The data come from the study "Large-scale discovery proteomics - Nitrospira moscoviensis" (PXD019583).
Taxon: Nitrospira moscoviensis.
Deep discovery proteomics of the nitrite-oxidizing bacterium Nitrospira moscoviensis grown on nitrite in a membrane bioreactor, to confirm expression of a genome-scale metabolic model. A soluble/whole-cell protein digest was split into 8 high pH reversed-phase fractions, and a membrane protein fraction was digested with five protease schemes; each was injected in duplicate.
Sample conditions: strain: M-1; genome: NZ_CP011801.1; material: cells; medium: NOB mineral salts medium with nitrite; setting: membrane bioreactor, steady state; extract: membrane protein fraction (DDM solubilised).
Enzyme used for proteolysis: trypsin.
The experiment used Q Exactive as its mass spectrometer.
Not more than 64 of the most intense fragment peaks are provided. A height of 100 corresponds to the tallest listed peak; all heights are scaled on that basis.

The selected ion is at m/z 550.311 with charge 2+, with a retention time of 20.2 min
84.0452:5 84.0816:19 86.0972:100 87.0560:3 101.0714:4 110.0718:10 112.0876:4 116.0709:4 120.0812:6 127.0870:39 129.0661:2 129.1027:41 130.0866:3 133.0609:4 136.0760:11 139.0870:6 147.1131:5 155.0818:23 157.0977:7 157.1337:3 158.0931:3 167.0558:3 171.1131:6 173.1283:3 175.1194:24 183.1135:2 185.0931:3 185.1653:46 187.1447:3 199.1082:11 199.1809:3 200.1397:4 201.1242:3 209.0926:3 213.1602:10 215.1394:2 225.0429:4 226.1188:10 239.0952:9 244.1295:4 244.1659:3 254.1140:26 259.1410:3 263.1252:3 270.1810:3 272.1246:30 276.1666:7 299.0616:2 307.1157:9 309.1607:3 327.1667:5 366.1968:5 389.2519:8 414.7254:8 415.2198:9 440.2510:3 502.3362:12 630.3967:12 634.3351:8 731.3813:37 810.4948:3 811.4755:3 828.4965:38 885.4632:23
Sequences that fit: {"(+27.99)-KDPTQLLTR": "75%", "other": "25%"}
Matched peaks:
84.05 imm. Q-NH3
84.08 imm. K-NH3
86.10 imm. L/I
101.07 imm. Q
112.09 imm. R-NH3
129.10 a1
157.10 b1
158.09 y1-NH3
171.11 int(PT-CO)
175.12 y1
187.14 int(LT-CO)
199.11 int(PT)
215.14 int(LT)
244.13 a2
254.11 b2-H2O
259.14 y2-NH3
272.12 b2
276.17 y2
327.17 int(PTQ)
389.25 y3
440.25 int(PTQL)
502.34 y4
630.40 y5
811.48 y7-NH3
828.50 y7